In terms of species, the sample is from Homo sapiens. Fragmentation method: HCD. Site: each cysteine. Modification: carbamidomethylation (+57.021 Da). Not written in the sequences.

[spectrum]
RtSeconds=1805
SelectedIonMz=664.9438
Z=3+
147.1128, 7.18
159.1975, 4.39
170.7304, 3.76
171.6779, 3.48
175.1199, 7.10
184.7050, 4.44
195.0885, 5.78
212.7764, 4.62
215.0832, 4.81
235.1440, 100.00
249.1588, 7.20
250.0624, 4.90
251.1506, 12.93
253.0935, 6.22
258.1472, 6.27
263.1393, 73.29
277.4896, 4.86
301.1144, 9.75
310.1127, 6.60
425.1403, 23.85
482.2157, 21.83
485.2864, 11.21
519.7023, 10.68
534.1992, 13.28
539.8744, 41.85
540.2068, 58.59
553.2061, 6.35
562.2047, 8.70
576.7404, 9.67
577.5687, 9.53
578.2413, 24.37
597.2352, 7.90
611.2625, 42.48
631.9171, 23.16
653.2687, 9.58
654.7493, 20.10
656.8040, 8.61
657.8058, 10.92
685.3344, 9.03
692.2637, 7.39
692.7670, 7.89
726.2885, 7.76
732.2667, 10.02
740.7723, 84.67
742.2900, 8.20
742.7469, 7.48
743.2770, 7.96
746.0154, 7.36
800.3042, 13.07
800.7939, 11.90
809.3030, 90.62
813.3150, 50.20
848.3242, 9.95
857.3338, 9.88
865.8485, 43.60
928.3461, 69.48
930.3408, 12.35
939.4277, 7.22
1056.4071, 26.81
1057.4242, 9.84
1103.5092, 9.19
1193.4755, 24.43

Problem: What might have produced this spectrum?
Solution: {"VYLHGDDHQDSDEFCR": "99%"}

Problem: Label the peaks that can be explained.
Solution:
- 235.1440: a2
- 809.3030: y13++
- 740.7723: y12++
- 263.1393: b2
- 928.3461: y7
- 540.2068: y13+++ isotope
- 813.3150: y6
- 865.8485: y14++
- 611.2625: y4
- 539.8744: y13+++
- 1056.4071: y8
- 1193.4755: y9
- 425.1403: internal HGDD
- 631.9171: y15+++
- 482.2157: y3
- 654.7493: y10++
- 800.3042: y13-H2O++
- 251.1506: internal LH
- 800.7939: y13-NH3++
- 519.7023: y8-H2O++
- 732.2667: y12-NH3++
- 857.3338: y14-NH3++
- 577.5687: y14+++
- 685.3344: b6
- 597.2352: y9++
- 726.2885: y5
- 175.1199: y1
- 310.1127: internal HGD
- 253.0935: internal DH
- 195.0885: internal HG